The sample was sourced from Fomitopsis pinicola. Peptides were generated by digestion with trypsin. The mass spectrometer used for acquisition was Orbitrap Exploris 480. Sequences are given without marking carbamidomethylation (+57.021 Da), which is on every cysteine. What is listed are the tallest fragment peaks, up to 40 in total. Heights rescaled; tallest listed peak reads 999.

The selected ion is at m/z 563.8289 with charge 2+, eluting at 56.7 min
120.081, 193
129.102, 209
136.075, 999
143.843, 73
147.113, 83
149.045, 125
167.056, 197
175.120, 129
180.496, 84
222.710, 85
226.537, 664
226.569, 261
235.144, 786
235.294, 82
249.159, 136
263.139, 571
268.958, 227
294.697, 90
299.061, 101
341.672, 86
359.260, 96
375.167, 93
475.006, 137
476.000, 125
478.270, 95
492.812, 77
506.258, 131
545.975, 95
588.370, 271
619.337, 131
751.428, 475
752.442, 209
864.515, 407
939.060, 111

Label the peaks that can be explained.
{"y1": 147.113, "y3": 359.260, "y6": 588.370, "y7": 751.428, "y8": 864.515, "b2": 263.139, "y1-18": 129.102, "a2": 235.144, "immonium Y": 136.075}

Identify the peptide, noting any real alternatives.
1. VYIYGTALVK | 0.99

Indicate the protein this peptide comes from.
Cyanamide hydratase (DAEQUDRAFT_721564, A0A165TIY3, Daedalea quercina), residues 73 to 82.

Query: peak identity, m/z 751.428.
m/z 751.428 is assigned as y7, that is, the last 7 residues (YGTALVK), charge 1+.

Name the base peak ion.
The identity of the m/z 136.075 peak is immonium Y: the immonium ion of tyrosine.